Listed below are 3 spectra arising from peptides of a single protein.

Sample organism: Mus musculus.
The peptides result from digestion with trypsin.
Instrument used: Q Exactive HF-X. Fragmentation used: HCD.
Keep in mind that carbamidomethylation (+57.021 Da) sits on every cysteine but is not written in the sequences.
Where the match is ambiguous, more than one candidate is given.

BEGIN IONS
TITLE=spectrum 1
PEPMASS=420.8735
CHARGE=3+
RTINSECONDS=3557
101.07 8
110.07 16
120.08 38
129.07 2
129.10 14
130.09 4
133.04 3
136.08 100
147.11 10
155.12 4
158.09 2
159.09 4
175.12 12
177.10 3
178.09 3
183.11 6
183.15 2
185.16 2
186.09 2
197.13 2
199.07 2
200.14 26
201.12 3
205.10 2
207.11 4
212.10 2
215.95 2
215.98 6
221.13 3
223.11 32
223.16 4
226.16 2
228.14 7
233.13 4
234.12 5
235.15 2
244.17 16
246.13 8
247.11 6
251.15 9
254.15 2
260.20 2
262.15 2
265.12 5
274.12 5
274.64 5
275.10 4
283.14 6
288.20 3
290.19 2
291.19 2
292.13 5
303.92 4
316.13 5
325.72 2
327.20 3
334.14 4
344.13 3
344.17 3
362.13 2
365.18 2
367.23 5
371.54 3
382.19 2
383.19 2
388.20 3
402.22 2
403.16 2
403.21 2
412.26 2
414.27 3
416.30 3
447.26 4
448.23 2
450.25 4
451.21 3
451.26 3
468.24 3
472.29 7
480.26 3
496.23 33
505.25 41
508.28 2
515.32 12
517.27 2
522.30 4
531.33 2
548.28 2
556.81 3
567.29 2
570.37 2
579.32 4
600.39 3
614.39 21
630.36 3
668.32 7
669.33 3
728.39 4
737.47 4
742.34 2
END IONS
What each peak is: 110.07 = Imm-H, 136.08 = Imm-Y, 158.09 = y1-NH3, 159.09 = Imm-W, 175.12 = y1, 223.16 = a2, 251.15 = b2, 344.17 = y2-NH3, 382.19 = b3, 383.19 = y6²⁺, 448.23 = y3, 468.24 = a4, 496.23 = b4, 505.25 = y4, 668.32 = y5
Suggested sequence: HLMNPYGSWR
Chance of being right: 90%

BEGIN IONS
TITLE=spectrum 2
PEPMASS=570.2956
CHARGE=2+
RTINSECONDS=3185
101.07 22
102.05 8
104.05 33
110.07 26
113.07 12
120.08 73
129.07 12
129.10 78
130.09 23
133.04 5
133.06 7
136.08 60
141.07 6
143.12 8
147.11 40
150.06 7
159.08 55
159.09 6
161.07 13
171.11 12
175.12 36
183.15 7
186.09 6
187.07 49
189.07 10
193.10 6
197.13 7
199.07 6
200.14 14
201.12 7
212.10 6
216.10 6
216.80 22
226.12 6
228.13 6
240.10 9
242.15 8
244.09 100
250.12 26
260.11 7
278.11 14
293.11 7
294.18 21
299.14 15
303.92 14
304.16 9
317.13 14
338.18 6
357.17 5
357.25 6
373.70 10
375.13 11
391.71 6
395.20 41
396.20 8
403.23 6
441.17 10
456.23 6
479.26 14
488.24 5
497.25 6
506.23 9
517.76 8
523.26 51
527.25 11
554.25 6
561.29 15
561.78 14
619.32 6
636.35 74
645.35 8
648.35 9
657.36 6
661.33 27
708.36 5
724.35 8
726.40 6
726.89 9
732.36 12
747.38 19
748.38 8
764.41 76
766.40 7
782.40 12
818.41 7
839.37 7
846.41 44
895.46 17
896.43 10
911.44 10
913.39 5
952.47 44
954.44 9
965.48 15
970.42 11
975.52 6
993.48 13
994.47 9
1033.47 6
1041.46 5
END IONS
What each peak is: 102.05 = Imm-E, 120.08 = Imm-F, 129.10 = y1-H2O, 130.09 = y1-NH3, 147.11 = y1, 294.18 = y2, 479.26 = y4, 488.24 = b8-H2O²⁺, 497.25 = b8²⁺, 561.29 = parent-H2O²⁺, 561.78 = parent-NH3²⁺, 661.33 = b5, 846.41 = b7, 993.48 = b8
Suggested sequence: IREFDANFK
Chance of being right: 98%
Likely interfering peptide: DAGMQLQGYR/2 at m/z 569.77, with 175.12 = y1, 187.07 = b2, 244.09 = b3, 395.20 = y3, 523.26 = y4, 636.35 = y5, 764.41 = y6, 952.47 = y8

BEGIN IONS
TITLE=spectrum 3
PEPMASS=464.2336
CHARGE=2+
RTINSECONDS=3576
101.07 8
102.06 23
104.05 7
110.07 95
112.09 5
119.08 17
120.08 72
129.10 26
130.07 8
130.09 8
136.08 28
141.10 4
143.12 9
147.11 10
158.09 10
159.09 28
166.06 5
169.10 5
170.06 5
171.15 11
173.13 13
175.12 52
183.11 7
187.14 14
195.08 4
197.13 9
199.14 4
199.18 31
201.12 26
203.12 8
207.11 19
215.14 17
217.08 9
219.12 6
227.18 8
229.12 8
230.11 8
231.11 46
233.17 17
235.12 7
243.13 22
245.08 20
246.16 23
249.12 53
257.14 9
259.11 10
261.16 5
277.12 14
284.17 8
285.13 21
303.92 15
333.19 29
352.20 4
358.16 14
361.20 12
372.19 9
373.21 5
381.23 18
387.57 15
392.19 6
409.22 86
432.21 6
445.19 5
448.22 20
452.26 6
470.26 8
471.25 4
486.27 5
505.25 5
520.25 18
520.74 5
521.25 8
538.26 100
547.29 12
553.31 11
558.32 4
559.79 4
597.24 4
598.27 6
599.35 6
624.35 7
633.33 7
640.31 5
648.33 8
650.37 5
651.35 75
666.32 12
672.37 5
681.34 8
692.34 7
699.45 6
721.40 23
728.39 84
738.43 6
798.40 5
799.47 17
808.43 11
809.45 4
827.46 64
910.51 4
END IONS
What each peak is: 102.06 = a1, 112.09 = Imm-R-NH3, 120.08 = Imm-F, 136.08 = Imm-Y, 158.09 = y1-NH3, 175.12 = y1, 246.16 = y2, 249.12 = a2, 259.11 = b2-H2O, 277.12 = b2, 372.19 = b3-H2O, 392.19 = y3-NH3, 409.22 = y3, 520.25 = y4-H2O, 538.26 = y4, 651.35 = y5
Suggested sequence: EFLEYAR
Chance of being right: 99%
Likely interfering peptide: LLDELSPATAPHK/3 at m/z 464.59, with 147.11 = y1, 227.18 = b2, 284.17 = y2, 381.23 = y3, 452.26 = y4, 553.31 = y5, 624.35 = y6, 721.40 = y7, 808.43 = y8

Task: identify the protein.
Large ribosomal subunit protein mL45 (Mrpl45, Q9D0Q7).

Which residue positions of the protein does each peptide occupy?
EFLEYAR (55-61), IREFDANFK (125-133), HLMNPYGSWR (251-260).

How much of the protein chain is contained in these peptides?
The peptides cover 26 of the 306 residues, i.e. 8%.